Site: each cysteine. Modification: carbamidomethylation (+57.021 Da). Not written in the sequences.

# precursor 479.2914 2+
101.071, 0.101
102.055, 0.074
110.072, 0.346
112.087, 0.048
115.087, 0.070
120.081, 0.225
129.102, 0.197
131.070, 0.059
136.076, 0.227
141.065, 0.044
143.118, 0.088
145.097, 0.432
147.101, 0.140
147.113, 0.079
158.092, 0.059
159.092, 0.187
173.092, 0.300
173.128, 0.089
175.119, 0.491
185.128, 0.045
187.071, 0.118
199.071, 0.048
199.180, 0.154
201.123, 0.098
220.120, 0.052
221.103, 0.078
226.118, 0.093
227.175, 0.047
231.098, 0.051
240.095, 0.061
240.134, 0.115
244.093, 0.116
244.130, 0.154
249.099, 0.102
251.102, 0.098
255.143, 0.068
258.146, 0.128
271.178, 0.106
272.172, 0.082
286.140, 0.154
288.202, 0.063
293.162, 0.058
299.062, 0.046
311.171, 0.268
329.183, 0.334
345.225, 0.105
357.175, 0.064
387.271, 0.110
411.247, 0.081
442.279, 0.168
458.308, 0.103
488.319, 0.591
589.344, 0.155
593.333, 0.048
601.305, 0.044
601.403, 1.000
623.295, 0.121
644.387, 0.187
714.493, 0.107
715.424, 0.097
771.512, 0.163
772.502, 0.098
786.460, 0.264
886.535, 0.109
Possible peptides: {"AN[+0.9840]GIITVLR": 0.99}
Elemental formula: C42H76N12O13 | Share of listed intensity explained: 38% | Stretches of unproven order: none
Fragment assignments:
601.403,y5
488.319,y4
175.119,y1
329.183,a4
771.512,y7
286.140,N[+0.9840]GI internal
187.071,b2
244.093,b3
387.271,y3
886.535,y8
714.493,y6
271.178,y2-NH3
357.175,b4
288.202,y2
158.092,y1-NH3
112.087,imm(R-NH3)

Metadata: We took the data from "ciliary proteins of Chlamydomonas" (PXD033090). The sample comes from Chlamydomonas reinhardtii. Sample details: strain: 21gr (CC-1690, mt+); genotype: wild type; material: cilia. Digestion of the proteins employed trypsin. Mass spectrometer: Q Exactive HF. Fragmentation method: HCD.